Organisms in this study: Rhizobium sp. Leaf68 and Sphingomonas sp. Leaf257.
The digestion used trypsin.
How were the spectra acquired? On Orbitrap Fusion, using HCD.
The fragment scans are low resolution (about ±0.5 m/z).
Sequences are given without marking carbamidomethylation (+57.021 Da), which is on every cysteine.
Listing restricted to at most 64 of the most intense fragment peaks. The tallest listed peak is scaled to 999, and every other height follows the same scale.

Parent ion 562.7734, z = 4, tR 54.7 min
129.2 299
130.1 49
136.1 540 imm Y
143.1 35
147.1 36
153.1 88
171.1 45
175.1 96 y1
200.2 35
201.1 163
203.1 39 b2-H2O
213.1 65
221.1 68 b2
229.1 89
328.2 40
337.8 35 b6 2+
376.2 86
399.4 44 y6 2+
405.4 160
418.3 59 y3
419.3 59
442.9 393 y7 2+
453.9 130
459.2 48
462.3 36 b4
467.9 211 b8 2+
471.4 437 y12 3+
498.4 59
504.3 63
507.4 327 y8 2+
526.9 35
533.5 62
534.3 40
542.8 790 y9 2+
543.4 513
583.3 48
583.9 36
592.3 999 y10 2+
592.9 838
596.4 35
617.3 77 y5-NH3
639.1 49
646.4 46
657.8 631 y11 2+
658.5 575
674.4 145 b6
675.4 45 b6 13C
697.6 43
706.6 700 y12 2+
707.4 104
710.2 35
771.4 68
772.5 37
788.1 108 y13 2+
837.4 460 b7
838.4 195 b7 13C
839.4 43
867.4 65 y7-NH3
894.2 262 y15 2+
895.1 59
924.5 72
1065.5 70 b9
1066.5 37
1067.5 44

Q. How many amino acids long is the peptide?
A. The peptide has 19 residues.

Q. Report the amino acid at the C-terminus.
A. Residue: arginine (R).

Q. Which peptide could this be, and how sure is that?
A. YGLKPDYPMVAESYSESRR
Certainty: 99%
Close rivals: none in contention

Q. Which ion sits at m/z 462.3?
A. The m/z 462.3 peak is b4, meaning the first 4 residues (YGLK), charge 1+.

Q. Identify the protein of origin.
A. MucR family transcriptional regulator (N4G62_16660, A0ABU5LV99, Sphingomonas sanguinis), residues 110 to 128 (other genes whose proteins hold it: 1).

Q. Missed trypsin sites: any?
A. Missed cleavage count: 1; located after R18.